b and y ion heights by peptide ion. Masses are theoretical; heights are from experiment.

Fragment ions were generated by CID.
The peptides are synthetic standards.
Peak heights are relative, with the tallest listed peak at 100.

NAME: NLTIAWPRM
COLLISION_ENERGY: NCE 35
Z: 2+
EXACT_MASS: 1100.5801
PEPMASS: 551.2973
Ion m/z	RelativeIntensity (%)	label
228.134	51	b_2
295.149	3	y_4 2+
306.159	4	y_2
329.182	34	b_3
330.668	4	y_5 2+
403.212	100	y_3
437.734	21	y_7 2+
442.266	24	b_4
476.772	32	b_8 2+
494.276	6	y_8 2+
513.303	51	b_5

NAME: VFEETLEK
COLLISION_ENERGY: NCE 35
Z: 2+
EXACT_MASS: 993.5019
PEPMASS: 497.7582
Ion m/z	RelativeIntensity (%)	label
247.144	29	b_2
276.155	2	y_2
376.187	4	b_3
389.239	2	y_3
448.224	9	y_7 2+
490.287	5	y_4
619.330	15	y_5
719.361	1	b_6
748.372	100	y_6
848.404	2	b_7
895.441	13	y_7

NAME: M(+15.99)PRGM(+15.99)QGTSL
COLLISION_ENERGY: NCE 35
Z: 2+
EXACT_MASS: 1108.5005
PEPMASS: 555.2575
Ion m/z	RelativeIntensity (%)	label
219.134	52	y_2
245.095	2	b_2
320.182	7	y_3
367.160	2	b_6 2+
377.203	7	y_4
395.670	11	b_7 2+
401.197	14	b_3
446.194	73	b_8 2+
458.218	34	b_4
489.710	100	b_9 2+
505.262	39	y_5
605.253	25	b_5
709.319	11	y_7
733.312	32	b_6
790.333	27	b_7
865.420	5	y_8
891.381	100	b_8
978.413	7	b_9

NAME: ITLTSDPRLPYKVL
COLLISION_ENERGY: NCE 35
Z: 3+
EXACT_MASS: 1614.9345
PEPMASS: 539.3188
Ion m/z	RelativeIntensity (%)	label
215.139	5	b_2
310.194	3	y_5 2+
429.271	3	b_4
442.745	1	b_8 2+
444.787	1	y_7 2+
493.313	100	y_8 2+
499.287	1	b_9 2+
516.303	3	b_5
522.329	3	y_4
550.827	2	y_9 2+
594.343	8	y_10 2+
631.330	32	b_6
644.867	10	y_11 2+
693.393	2	b_12 2+
701.409	72	y_12 2+
742.927	6	b_13 2+
751.932	14	y_13 2+

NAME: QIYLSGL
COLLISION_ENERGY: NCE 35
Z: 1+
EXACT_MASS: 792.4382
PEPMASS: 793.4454
Ion m/z	RelativeIntensity (%)	label
242.150	7	b_2
276.155	11	y_3
389.239	17	y_4
405.213	59	b_3
518.297	68	b_4
552.303	100	y_5
605.329	100	b_5
662.351	70	b_6
665.387	2	y_6

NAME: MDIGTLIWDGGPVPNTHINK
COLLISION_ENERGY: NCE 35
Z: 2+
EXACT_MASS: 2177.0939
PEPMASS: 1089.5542
Ion m/z	RelativeIntensity (%)	label
374.240	2	y_3
511.299	4	y_4
518.228	2	b_5
538.796	1	y_10 2+
567.307	2	y_11 2+
612.346	5	y_5
631.312	13	b_6
717.860	2	y_13 2+
726.389	17	y_6
744.396	18	b_7
774.402	3	y_14 2+
823.442	100	y_7
830.944	4	y_15 2+
881.468	4	y_16 2+
902.938	2	b_17 2+
909.979	12	y_17 2+
922.510	2	y_8
930.475	9	b_8
966.521	54	y_18 2+
1016.501	5	b_19 2+
1019.563	21	y_9
1024.034	3	y_19 2+
1045.502	26	b_9
1076.585	10	y_10
1102.524	5	b_10
1133.606	98	y_11
1159.545	7	b_11
1248.633	36	y_12
1355.666	31	b_13
1434.712	92	y_13
1547.797	30	y_14
1566.762	3	b_15
1660.881	5	y_15
1667.810	2	b_16
1804.869	5	b_17
1917.953	7	b_18

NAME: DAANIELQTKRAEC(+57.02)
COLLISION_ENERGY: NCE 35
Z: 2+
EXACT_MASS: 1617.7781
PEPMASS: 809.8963
Ion m/z	RelativeIntensity (%)	label
258.108	4	b_3
308.091	1	y_2
372.151	13	b_4
379.128	2	y_3
485.235	20	b_5
503.261	4	y_8 2+
535.229	43	y_4
567.782	6	y_9 2+
614.278	9	b_6
620.836	14	b_11 2+
624.324	13	y_10 2+
656.354	8	b_12 2+
663.324	28	y_5
681.346	32	y_11 2+
716.864	34	y_12 2+
720.876	61	b_13 2+
727.362	8	b_7
752.383	100	y_13 2+
764.372	50	y_6
855.421	5	b_8
892.431	42	y_7
956.468	23	b_9
1005.515	62	y_8
1084.563	1	b_10
1134.557	75	y_9
1240.664	8	b_11
1247.641	15	y_10
1311.702	4	b_12
1361.684	6	y_11
1440.744	2	b_13

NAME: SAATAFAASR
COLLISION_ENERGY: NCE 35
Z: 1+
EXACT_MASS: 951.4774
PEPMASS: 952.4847
Ion m/z	RelativeIntensity (%)	label
331.161	5	b_4
333.188	20	y_3
402.198	34	b_5
404.225	34	y_4
549.267	70	b_6
551.294	55	y_5
620.304	100	b_7
622.331	89	y_6
691.341	84	b_8
723.378	66	y_7
778.373	25	b_9
794.416	61	y_8
865.453	32	y_9

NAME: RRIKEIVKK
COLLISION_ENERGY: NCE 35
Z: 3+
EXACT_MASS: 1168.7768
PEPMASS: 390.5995
Ion m/z	RelativeIntensity (%)	label
147.113	7	y_1
277.698	1	b_4 2+
313.210	4	b_2
342.219	10	b_5 2+
372.753	1	y_6 2+
398.761	1	b_6 2+
448.295	17	b_7 2+
512.343	100	b_8 2+

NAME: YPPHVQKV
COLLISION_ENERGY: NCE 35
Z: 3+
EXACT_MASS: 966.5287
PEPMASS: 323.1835
Ion m/z	RelativeIntensity (%)	label
118.086	1	y_1
237.158	5	y_4 2+
246.181	7	y_2
248.121	6	b_4 2+
261.123	14	b_2
297.655	2	b_5 2+
305.687	12	y_5 2+
354.214	84	y_6 2+
374.240	2	y_3
402.740	100	y_7 2+
425.732	4	b_7 2+
473.308	4	y_4
495.235	3	b_4

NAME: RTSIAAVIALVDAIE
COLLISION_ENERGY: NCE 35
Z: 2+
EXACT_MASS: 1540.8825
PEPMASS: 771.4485
Ion m/z	RelativeIntensity (%)	label
261.145	4	y_2
332.182	1	y_3
442.272	3	b_9 2+
447.209	5	y_4
458.272	2	b_4
498.814	11	b_10 2+
529.309	2	b_5
546.277	4	y_5
548.348	15	b_11 2+
600.346	6	b_6
605.861	26	b_12 2+
641.380	100	b_13 2+
659.361	6	y_6
697.922	68	b_14 2+
699.415	19	b_7
730.398	12	y_7
812.499	18	b_8
843.482	12	y_8
883.536	10	b_9
942.551	1	y_9
996.620	15	b_10
1013.588	1	y_10
1084.625	1	y_11
1095.688	20	b_11
1210.715	5	b_12
1281.753	14	b_13

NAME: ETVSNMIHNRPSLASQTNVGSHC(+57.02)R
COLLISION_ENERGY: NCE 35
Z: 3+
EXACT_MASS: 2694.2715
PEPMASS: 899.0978
Ion m/z	RelativeIntensity (%)	label
330.166	2	b_3
335.150	2	y_2
415.190	3	y_7 2+
456.716	2	b_8 2+
465.714	2	y_8 2+
472.209	4	y_3
513.737	3	b_9 2+
529.743	3	y_9 2+
531.241	3	b_5
559.241	8	y_4
573.259	1	y_10 2+
591.788	3	b_10 2+
608.778	3	y_11 2+
616.262	34	y_5
640.314	3	b_11 2+
662.281	4	b_6
665.320	2	y_12 2+
683.830	5	b_12 2+
708.836	2	y_13 2+
715.330	15	y_6
740.372	13	b_13 2+
757.362	14	y_14 2+
775.365	10	b_7
819.407	7	b_15 2+
829.373	21	y_7
835.413	30	y_15 2+
883.436	26	b_16 2+
892.434	20	y_16 2+
912.424	10	b_8
930.421	22	y_8
933.960	4	b_17 2+
960.964	100	y_17 2+
990.981	8	b_18 2+
1017.506	63	y_18 2+
1026.467	10	b_9
1040.516	18	b_19 2+
1058.480	10	y_9
1069.026	5	b_20 2+
1083.026	24	y_19 2+
1112.542	2	b_21 2+
1140.048	11	y_20 2+
1145.512	17	y_10
1181.072	4	b_22 2+
1182.568	6	b_10
1183.564	43	y_21 2+
1216.549	11	y_11
1233.098	12	y_22 2+
1283.622	2	y_23 2+
1329.633	3	y_12
1416.665	2	y_13
1513.718	9	y_14
1550.774	2	b_14